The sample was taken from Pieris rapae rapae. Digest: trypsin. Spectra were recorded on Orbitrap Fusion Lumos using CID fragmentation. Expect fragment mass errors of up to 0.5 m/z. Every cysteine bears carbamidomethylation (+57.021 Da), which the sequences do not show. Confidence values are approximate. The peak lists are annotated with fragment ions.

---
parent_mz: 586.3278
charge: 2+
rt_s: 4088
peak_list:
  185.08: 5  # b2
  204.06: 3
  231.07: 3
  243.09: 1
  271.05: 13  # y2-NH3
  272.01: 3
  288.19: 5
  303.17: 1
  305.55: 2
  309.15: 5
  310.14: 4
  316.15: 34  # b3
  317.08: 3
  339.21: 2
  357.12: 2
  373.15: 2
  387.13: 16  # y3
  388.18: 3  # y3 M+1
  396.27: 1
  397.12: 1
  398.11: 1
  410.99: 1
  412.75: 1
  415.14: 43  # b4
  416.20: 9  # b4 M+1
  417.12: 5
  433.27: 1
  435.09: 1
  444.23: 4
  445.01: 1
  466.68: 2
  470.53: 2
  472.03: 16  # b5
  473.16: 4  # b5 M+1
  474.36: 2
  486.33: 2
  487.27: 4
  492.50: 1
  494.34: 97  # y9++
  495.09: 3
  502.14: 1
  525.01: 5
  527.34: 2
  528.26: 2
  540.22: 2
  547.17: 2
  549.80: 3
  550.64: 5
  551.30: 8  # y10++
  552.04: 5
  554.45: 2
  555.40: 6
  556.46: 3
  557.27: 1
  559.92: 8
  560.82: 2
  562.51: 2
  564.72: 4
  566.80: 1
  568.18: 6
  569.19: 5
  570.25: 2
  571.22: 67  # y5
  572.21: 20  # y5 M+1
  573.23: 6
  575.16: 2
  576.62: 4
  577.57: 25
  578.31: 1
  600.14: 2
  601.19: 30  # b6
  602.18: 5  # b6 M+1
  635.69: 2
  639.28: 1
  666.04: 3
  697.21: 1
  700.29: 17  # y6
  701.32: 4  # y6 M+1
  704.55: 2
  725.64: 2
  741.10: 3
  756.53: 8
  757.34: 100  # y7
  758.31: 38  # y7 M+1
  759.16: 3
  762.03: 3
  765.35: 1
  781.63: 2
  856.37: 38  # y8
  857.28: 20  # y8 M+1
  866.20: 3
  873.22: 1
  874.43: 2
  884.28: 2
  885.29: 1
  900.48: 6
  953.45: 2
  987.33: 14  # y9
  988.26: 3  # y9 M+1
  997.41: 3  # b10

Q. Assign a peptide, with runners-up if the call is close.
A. ALMVGEPSVLR - 99%